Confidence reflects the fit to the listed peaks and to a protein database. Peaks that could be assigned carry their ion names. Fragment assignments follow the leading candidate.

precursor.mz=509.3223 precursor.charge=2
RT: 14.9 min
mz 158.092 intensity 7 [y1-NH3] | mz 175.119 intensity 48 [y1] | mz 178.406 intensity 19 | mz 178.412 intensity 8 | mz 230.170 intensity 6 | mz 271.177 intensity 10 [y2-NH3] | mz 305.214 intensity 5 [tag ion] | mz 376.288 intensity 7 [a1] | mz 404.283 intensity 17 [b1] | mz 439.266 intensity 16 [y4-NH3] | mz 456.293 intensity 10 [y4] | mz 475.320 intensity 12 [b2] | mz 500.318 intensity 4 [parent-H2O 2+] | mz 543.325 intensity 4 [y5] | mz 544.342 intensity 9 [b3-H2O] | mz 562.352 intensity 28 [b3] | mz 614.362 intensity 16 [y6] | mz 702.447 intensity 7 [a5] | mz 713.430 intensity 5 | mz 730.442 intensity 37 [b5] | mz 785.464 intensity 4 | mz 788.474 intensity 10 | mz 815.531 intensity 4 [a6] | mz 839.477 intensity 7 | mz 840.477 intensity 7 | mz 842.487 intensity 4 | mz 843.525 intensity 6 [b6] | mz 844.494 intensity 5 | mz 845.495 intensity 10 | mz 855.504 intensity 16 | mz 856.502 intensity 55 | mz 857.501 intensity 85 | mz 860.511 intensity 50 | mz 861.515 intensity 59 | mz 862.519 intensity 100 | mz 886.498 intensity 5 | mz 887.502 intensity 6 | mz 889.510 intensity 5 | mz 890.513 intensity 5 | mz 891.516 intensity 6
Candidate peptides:
1. (tmtpro)-VASPALR (prob. 99%)
Mods: a TMTpro tag on the N-terminus
Error: -0.3 ppm
Taxon: Homo sapiens

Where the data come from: Sample species: Homo sapiens. Sample details: strain: HCT116; material: cell lysate; extract: soluble fraction after 48-58 °C heat gradient; multiplexed treatments: water control, O-acetyl-ADP-ribose, ADP-ribose, nicotinamide, NAD, AMP (1 mM each). Proteins were proteolysed with trypsin. Recorded with HCD fragmentation (instrument: Orbitrap Fusion Lumos).